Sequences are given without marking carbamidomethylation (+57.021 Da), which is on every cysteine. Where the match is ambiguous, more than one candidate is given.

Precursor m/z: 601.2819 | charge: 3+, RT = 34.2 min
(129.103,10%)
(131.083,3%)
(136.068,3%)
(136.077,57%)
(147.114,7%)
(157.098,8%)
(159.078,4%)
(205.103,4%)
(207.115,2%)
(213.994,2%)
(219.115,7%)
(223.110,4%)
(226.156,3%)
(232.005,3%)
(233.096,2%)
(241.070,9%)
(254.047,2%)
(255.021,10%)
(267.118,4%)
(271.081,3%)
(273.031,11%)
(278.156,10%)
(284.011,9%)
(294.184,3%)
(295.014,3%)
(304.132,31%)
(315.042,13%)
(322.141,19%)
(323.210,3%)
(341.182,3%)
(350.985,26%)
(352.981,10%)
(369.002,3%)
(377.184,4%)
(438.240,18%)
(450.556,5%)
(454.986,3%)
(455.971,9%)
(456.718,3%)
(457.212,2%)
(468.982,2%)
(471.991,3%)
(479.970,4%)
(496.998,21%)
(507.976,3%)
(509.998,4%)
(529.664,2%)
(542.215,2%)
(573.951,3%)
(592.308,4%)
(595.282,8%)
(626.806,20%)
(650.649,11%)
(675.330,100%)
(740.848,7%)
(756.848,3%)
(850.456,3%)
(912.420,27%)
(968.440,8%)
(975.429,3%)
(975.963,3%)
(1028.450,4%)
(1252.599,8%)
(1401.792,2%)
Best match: ASYMPPKDPGYSTEMK (confident, 99%)
Mods: none | Precursor mass error: +9.8 ppm | Share of listed intensity explained: 58% | Backbone bonds with an ion: 8 of 15 | Protein's organism: Homo sapiens | Stretches of unproven order: A1-S2, P6-D8, P9-Y11, S12-E14
Peak assignments:
m/z 675.330: y(12)^2
m/z 136.077: imm Y
m/z 304.132: b(3)-H2O
m/z 912.420: y(8)
m/z 626.806: y(11)^2
m/z 322.141: b(3)
m/z 438.240: internal PPKD
m/z 129.103: y(1)-H2O
m/z 278.156: y(2)
m/z 595.282: y(5)
m/z 1252.599: y(11)
m/z 147.114: y(1)
m/z 740.848: y(13)^2
m/z 159.078: b(2)
m/z 323.210: internal PPK
m/z 131.083: a(2)
m/z 456.718: y(8)^2
m/z 341.182: internal PKD
m/z 226.156: internal PK

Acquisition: The sample derives from Homo sapiens. enzyme=trypsin. Fragmented using HCD.